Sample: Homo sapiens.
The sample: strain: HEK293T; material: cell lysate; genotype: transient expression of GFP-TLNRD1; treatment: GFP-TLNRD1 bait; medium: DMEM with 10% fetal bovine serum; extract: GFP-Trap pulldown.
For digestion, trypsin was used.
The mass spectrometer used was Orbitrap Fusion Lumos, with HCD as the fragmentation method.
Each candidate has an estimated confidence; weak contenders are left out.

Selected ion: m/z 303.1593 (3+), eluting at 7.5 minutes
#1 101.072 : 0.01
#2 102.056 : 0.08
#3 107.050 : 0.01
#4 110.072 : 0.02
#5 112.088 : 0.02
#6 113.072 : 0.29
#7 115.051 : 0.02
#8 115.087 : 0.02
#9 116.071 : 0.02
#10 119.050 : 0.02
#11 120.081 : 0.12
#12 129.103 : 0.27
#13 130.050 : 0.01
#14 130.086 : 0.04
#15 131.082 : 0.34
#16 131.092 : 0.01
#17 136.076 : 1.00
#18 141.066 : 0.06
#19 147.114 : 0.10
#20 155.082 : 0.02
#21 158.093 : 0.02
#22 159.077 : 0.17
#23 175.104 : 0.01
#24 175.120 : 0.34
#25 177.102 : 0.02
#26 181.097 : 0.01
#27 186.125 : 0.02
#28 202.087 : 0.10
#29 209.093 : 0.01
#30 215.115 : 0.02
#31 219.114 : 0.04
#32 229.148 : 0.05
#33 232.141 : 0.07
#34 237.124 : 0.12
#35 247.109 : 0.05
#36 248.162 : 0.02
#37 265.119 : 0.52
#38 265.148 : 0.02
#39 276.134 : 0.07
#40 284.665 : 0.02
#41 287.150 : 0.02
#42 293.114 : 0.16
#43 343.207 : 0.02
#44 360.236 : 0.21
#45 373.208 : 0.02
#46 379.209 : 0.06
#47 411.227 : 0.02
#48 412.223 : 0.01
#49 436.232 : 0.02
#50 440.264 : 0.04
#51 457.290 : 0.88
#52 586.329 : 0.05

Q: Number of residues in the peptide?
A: Its length is 8 residues.

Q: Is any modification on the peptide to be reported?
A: No modification to report.

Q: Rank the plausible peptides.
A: GTYEPGKR - high

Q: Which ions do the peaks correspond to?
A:
102.056,imm(E)
112.088,imm(R-NH3)
131.082,a2
136.076,imm(Y)
141.066,b2-H2O
155.082,internal-PG
158.093,y1-NH3
159.077,b2
175.120,y1
186.125,internal-GK
229.148,y4(2+)
237.124,internal-TY-CO
247.109,internal-TY-H2O
265.119,internal-TY
284.665,y5-H2O(2+)
293.114,internal-YE
343.207,y3-NH3
360.236,y3
412.223,internal-EPGK
440.264,y4-NH3
457.290,y4
586.329,y5

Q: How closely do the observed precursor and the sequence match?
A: The deviation from the calculated m/z of 303.1593 is +0.2 ppm.